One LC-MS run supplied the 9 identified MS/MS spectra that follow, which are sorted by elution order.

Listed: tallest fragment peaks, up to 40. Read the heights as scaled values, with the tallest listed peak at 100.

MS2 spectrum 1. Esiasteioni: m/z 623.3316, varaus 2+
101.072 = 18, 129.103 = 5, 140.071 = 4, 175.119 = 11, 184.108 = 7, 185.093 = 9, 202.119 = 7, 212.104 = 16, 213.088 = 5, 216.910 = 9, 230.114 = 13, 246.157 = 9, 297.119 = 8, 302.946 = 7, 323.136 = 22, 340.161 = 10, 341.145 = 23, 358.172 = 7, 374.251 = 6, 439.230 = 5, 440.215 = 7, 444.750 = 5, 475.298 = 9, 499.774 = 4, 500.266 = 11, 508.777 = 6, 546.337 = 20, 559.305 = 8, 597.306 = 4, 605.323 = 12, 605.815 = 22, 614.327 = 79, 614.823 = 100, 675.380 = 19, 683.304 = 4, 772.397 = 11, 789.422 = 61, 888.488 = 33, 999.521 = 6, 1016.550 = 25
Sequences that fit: {"QTQVNEATKAR": 0.99}
Annotation: 101.07 is a1 | 175.12 is y1 | 202.12 is a2 | 212.10 is b2-18 | 213.09 is b2-17 | 230.11 is b2 | 246.16 is y2 | 340.16 is b3-18 | 341.15 is b3-17 | 358.17 is b3 | 374.25 is y3 | 439.23 is b4-18 | 440.22 is b4-17 | 444.75 is y8^2+ | 475.30 is y4 | 499.77 is y9-18^2+ | 500.27 is y9-17^2+ | 508.78 is y9^2+ | 546.34 is y5 | 559.31 is y10^2+ | 614.33 is precursor-18^2+ | 614.82 is precursor-17^2+ | 675.38 is y6 | 683.30 is b6-17 | 772.40 is y7-17 | 789.42 is y7 | 888.49 is y8 | 999.52 is y9-17 | 1016.55 is y9

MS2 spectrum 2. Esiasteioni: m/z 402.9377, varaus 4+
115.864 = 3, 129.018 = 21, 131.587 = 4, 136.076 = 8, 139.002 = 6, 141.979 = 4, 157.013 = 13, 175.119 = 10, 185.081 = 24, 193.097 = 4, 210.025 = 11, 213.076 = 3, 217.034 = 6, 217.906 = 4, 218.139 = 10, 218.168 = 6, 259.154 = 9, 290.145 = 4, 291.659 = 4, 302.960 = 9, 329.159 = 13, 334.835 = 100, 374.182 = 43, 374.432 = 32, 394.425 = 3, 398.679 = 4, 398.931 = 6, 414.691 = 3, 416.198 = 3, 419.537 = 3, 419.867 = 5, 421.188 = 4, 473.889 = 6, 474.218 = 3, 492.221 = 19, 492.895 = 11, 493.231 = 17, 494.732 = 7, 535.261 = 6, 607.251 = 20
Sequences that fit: {"DGYRDGPRRDMDR": 0.90}
Annotation: 136.08 is Y immonium | 175.12 is y1 | 290.15 is y2 | 329.16 is internal-RDG | 334.84 is y8^3+ | 374.18 is y12^4+ | 374.43 is y12^4+ 13C | 398.68 is precursor-17^4+ | 398.93 is precursor-17^4+ 13C | 416.20 is y6-17^2+ | 421.19 is y3 | 492.22 is b4 | 493.23 is y8-17^2+ | 607.25 is b5

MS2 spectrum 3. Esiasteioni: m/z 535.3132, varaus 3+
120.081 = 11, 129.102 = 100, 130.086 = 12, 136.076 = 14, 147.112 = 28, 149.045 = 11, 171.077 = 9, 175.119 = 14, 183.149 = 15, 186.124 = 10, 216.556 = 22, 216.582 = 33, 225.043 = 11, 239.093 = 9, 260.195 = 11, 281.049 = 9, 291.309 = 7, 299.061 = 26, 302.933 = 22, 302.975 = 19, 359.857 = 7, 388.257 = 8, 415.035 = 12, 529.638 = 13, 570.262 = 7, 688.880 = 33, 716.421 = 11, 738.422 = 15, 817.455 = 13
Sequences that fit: {"KVSSLSGKTEEVVLK": 0.90}
Annotation: 129.10 is y1-18 | 130.09 is y1-17 | 147.11 is y1 | 260.20 is y2 | 529.64 is precursor-17^3+ | 688.88 is y13^2+ | 716.42 is y6 | 738.42 is y14^2+ | 817.46 is y7

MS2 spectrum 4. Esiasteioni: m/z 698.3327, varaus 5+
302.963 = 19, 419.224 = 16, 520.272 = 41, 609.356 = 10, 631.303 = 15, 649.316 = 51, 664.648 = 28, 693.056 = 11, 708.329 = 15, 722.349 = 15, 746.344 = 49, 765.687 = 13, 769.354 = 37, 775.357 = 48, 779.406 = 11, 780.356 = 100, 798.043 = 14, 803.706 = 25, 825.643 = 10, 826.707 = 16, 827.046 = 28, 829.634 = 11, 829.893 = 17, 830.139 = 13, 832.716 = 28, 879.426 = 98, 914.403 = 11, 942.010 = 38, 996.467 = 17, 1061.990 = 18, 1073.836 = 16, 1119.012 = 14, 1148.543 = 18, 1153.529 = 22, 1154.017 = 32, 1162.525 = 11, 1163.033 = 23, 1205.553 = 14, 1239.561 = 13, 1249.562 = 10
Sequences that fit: {"TAPSGSEYRHPGASDRPQPTAMNSIVMETGNTK": 0.90}
Annotation: 419.22 is y4 | 520.27 is y5 | 631.30 is y6-18 | 649.32 is y6 | 664.65 is b19^3+ | 765.69 is b22^3+ | 780.36 is y7 | 803.71 is b23^3+ | 832.72 is b24^3+ | 879.43 is y8 | 996.47 is b19^2+ | 1239.56 is b24-18^2+

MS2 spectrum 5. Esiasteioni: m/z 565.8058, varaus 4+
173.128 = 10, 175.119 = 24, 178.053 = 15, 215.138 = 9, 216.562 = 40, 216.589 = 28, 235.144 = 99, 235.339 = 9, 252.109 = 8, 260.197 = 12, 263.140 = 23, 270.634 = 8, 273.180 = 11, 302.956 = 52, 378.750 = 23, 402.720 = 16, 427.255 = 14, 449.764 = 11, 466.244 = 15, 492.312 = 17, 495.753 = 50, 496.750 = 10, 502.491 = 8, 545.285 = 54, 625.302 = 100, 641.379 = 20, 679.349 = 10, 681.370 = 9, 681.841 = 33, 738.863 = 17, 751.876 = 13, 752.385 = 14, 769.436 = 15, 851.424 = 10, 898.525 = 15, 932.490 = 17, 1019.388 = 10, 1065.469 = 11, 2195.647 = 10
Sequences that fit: {"IRKLC[+57.0215]LNIC[+57.0215]VGESGDRLTR": 0.90}
Annotation: 175.12 is y1 | 273.18 is y4^2+ | 402.72 is y7^2+ | 449.76 is b7^2+ | 495.75 is y9^2+ | 545.29 is y10^2+ | 625.30 is y11^2+ | 681.84 is y12^2+ | 738.86 is y13^2+ | 898.53 is b7

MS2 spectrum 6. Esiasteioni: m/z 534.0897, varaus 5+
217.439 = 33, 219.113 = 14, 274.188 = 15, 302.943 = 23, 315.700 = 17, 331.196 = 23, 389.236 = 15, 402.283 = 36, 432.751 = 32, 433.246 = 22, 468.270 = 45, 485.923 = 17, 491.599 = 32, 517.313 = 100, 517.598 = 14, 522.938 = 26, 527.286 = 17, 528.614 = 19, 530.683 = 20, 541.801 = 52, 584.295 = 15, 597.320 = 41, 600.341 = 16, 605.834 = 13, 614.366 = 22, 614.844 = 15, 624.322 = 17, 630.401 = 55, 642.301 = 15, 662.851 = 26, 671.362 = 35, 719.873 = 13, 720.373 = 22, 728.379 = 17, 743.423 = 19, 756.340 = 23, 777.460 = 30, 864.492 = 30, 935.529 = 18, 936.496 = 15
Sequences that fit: {"TQEREQIMVLNNKFASFIDKVR": 0.90}
Annotation: 219.11 is internal-FA | 274.19 is y2 | 315.70 is y5^2+ | 389.24 is y6^2+ | 402.28 is y3 | 432.75 is y7^2+ | 468.27 is y8^2+ | 517.31 is y4 | 530.68 is precursor-17^5+ | 541.80 is y9^2+ | 630.40 is y5 | 777.46 is y6 | 864.49 is y7 | 935.53 is y8

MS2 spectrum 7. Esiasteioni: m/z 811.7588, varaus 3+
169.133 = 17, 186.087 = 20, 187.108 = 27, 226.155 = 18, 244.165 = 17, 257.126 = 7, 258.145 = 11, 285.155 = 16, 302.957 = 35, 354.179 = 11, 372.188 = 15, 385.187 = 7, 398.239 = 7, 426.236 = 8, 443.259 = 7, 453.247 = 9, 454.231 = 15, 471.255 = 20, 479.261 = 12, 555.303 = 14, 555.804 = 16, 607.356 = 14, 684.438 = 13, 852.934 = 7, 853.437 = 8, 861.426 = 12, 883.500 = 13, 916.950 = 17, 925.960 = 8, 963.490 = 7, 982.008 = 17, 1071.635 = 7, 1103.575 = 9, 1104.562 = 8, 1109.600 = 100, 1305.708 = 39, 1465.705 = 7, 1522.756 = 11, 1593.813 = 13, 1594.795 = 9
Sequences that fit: {"SVANVIQQAGC[+57.0215]PVPEYIKGFQK": 0.99}
Annotation: 186.09 is internal-AN | 187.11 is b2 | 257.13 is internal-QQ | 258.15 is b3 | 285.16 is internal-VAN | 354.18 is b4-18 | 372.19 is b4 | 398.24 is internal-ANVI | 443.26 is a5 | 453.25 is b5-18 | 454.23 is b5-17 | 471.26 is b5 | 479.26 is y4 | 555.30 is y9^2+ | 555.80 is y9^2+ 13C | 607.36 is y5 | 883.50 is y7 | 916.95 is y16-17^2+ | 982.01 is y17^2+ | 1109.60 is y9 | 1305.71 is y11 | 1593.81 is y14

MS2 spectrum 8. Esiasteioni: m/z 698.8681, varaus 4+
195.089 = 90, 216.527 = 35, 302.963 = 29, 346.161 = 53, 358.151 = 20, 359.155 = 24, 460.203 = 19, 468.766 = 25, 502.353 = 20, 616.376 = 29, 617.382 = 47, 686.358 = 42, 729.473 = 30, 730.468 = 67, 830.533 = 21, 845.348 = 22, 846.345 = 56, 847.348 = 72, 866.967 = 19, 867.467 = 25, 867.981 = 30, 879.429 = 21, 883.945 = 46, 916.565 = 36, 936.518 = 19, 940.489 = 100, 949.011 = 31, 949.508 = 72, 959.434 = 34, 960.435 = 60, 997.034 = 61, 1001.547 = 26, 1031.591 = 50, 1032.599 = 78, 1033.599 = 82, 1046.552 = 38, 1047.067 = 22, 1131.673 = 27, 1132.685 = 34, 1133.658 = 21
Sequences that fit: {"SKKNEIMVAPDKDYFLIVIQNPTE": 0.90}
Annotation: 346.16 is y3 | 359.16 is internal-DKD | 460.20 is y4 | 883.95 is b15^2+ | 940.49 is b16^2+ | 997.03 is b17^2+ | 1001.55 is b9 | 1046.55 is b18^2+

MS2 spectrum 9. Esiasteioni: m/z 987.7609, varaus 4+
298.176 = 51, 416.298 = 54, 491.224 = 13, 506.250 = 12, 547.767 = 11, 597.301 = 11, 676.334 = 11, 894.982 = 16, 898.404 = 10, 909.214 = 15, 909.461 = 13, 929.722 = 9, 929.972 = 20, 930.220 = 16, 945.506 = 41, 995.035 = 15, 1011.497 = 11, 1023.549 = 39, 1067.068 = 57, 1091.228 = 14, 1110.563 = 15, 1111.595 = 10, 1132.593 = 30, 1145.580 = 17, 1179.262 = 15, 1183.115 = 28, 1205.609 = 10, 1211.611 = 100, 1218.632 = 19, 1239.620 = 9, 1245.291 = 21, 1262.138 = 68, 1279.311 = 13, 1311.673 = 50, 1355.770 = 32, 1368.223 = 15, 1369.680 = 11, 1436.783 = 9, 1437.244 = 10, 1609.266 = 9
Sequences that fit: {"LTTPTYGDLNHLVSATMSGVTTC[+57.0215]LRFPGQLNADLRK": 0.90}
Annotation: 298.18 is b3-18 | 416.30 is y3 | 894.98 is y15^2+ | 945.51 is y16^2+ | 995.04 is y17^2+ | 1023.55 is y18^2+ | 1067.07 is y19^2+ | 1091.23 is y30^3+ | 1132.59 is y20^2+ | 1145.58 is y31^3+ | 1179.26 is y32^3+ | 1183.12 is y21^2+ | 1211.61 is y33^3+ | 1218.63 is y22^2+ | 1245.29 is y34^3+ | 1262.14 is y23^2+ | 1311.67 is y24^2+ | 1368.22 is y25^2+

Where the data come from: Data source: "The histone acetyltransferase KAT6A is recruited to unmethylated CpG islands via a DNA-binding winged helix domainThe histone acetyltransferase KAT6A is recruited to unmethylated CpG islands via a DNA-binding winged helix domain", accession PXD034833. This one is from Homo sapiens. Affinity purification–mass spectrometry to identify interaction partners of the histone acetyltransferase KAT6A. FLAG-HA-tagged wild-type KAT6A, a winged helix WH1 KQ-AA DNA-binding mutant and a FLAG-HA-GFP control were stably expressed in HEK293 cells and immunoprecipitated, in biological triplicates. Experimental condition: strain: HEK293; material: cells; extract: FLAG immunoprecipitation. Digest: trypsin. Acquisition details: instrument Q Exactive HF, fragmentation HCD.